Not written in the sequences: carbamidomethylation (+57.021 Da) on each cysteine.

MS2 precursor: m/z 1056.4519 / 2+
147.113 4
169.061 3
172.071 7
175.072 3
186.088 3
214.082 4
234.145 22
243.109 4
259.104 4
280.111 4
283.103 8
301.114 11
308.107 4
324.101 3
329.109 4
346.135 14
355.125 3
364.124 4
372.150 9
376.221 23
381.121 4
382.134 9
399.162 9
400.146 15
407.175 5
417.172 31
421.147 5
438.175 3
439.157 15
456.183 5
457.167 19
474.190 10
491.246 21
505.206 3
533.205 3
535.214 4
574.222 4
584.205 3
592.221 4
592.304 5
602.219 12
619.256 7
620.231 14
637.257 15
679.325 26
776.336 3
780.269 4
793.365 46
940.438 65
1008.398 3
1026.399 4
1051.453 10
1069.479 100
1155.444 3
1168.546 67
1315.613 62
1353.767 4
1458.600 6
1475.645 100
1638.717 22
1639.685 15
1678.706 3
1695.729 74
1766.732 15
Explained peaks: y1 +K (147.11), y2 +S (234.15), y4 +AA (376.22), y5 +D (491.25), y7 +ST (679.33), y8 +N (793.37), y9 +F (940.44), y10 +E (1069.48), y11 +V (1168.55), y12 +F (1315.61), y13 +C (1475.65), y14 +Y (1638.72), y15 +G (1695.73), b2 +SS (175.07), b4 +GN (346.14), b5 +A (417.17), b6 +G (474.19), b7 +Y (637.26), y8-NH3 (776.34), y15-NH3 (1678.71), b3-H2O (214.08), b4-NH3 (329.11), b5-H2O (399.16), b5-NH3 (400.15), b6-H2O (456.18), b6-NH3 (457.17), b7-NH3 (620.23), b8-NH3 (780.27), b10-NH3 (1026.40), b11-NH3 (1155.44), internal GN (172.07), internal NA (186.09), internal GNA (243.11), internal SGN (259.10), internal CF-CO (280.11), internal CF (308.11), internal YC (324.10), internal GYC (381.12), internal CFV (407.18)
First choice: SSGNAGYCFVEFNSTDAASK
Confidence in the match: 0.99
Also possible: none
PTMs: only the fixed ones | Molecular formula: C89H130N24O34S | Calculated monoisotopic mass: 2110.8902 Da | Precursor error: -0.5 ppm | Cleavages seen: 15 of 19 | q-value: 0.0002 | Measured neutral mass: 2110.889 Da | Order not shown by the fragments: G3-N4, S14-T15

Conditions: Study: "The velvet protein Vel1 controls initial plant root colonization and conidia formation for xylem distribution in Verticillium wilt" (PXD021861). Species sampled: Verticillium dahliae JR2. Recorded for this sample: strain: JR2; material: mycelium; medium: potato dextrose medium; time: 72 h growth; extract: GFP-Trap affinity pull-down. Digestion of the proteins employed trypsin. Data were collected on Q Exactive HF. Processing: isotope clusters collapsed and converted to charge 1; other peaks left as measured.